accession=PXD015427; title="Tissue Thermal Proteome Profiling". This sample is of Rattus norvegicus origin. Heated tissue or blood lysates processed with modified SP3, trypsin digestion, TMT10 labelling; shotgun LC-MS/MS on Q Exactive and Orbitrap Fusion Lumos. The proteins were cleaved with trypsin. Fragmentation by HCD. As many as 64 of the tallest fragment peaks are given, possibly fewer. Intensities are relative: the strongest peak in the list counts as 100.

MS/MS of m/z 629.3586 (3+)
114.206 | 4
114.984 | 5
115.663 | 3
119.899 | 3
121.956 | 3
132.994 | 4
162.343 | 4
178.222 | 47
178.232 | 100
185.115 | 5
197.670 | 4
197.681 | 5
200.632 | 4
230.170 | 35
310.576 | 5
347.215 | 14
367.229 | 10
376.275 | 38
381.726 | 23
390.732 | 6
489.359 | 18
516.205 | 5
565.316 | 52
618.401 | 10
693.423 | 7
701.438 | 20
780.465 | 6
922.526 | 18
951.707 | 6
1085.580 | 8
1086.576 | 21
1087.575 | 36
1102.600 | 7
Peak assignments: 376.275 y1+, 489.359 y2+, 618.401 y3+, 367.229 b1+, 693.423 b4+, 347.215 b4++, 390.732 b5++, 922.526 b7+, 701.438 y4-CH4SO+, 381.726 b5-H2O++, 230.170 intact tag
Likeliest peptide: (tmt)-HIVNSAAAQM(ox)EIK(tmt) (prob. 99%)
Molecular formula: C76[13C]8H142N20[15N]2O24S; Precursor mass error: +2.3 ppm; Intensity explained: 37%; Cleavages seen: 7 of 12; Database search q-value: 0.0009; Observed mass: 1885.054 Da